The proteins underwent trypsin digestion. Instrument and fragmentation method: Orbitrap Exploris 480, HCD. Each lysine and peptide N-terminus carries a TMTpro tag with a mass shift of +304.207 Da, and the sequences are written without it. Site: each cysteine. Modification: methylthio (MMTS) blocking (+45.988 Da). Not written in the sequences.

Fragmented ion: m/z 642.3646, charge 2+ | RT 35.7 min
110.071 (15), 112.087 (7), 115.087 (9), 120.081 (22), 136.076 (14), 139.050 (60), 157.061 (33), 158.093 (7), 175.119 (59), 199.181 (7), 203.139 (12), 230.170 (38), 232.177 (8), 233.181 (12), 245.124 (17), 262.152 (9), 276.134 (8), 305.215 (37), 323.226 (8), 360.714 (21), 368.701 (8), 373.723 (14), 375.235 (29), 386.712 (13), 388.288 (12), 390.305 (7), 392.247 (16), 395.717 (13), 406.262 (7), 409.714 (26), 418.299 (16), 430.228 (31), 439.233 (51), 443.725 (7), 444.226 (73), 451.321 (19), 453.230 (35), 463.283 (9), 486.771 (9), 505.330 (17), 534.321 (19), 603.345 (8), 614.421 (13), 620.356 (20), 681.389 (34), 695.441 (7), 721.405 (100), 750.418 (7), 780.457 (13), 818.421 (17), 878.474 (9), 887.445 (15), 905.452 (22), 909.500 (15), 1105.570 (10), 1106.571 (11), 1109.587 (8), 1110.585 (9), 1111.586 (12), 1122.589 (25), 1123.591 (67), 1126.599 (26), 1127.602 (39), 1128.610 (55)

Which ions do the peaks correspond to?
mz,ion
175.119,y1 +R
262.152,y2 +S
375.235,y3 +I
603.345,y5 +VE
750.418,y6 +F
878.474,y8 +GA
406.262,b1 +T
463.283,b2 +G
534.321,b3 +A
681.389,b4 +F
780.457,b5 +V
909.500,b6 +E
158.093,y1-17
245.124,y2-17
112.087,Imm-R-17
120.081,Imm-F
305.215,intact tag

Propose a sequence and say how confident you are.
TGAFVEISR, probability 0.99